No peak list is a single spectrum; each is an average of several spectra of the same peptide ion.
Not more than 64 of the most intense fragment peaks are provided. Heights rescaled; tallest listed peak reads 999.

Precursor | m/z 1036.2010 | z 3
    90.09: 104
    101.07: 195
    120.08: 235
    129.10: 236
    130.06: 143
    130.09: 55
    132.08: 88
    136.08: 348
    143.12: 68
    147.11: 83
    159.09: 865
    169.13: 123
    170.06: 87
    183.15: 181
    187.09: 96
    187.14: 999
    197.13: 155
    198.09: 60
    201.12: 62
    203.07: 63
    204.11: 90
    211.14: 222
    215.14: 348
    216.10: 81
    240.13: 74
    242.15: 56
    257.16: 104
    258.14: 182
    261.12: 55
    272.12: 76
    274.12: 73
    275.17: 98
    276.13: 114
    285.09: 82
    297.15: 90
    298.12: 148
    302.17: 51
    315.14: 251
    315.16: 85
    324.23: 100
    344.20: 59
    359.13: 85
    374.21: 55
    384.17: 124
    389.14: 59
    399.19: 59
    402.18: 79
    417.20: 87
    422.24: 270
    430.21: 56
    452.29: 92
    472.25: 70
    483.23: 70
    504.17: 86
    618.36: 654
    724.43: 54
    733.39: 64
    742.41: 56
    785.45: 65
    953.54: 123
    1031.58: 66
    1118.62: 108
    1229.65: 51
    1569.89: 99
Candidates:
- TLSDWDGVWQSVYPLLQSGKLDPVFQK - strong
Molecular formula: C145H216N34O42
Backbone bonds with an ion: 11 of 26
Fragment assignments: y1 at 147.11 | y2 at 275.17 | y3 at 422.24 | y5 at 618.36 | y6 at 733.39 | y9 at 1031.58 | y10 at 1118.62 | y14 at 1569.89 | y14^2 at 785.45 | b2 at 215.14 | b3 at 302.17 | b4 at 417.20 | y1-H2O at 129.10 | y1-NH3 at 130.09 | y2-H2O at 257.16 | y2-NH3 at 258.14 | y11-NH3 at 1229.65 | b2-H2O at 197.13 | b4-H2O at 399.19 | a2 at 187.14 | internal PL-CO at 183.15 | internal QS-H2O at 198.09 | internal LS at 201.12 | internal SD at 203.07 | internal PL at 211.14 | internal QS at 216.10 | internal LQ at 242.15 | internal YP at 261.12 | internal DGV at 272.12 | internal FQ at 276.13 | internal QSV-H2O at 297.15 | internal WQ at 315.14 | internal QSV at 315.16 | internal PLL at 324.23 | internal PVF at 344.20 | internal WDG at 359.13 | internal YPL at 374.21 | internal WQS-H2O at 384.17 | internal SDW at 389.14 | internal WQS at 402.18 | internal PLLQ at 452.29 | internal PVFQ at 472.25 | internal SDWD at 504.17 | imm Q at 101.07 | imm F at 120.08 | imm Y at 136.08 | imm W at 159.09

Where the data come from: The origin of the sample is Escherichia coli. The fragments were produced by HCD.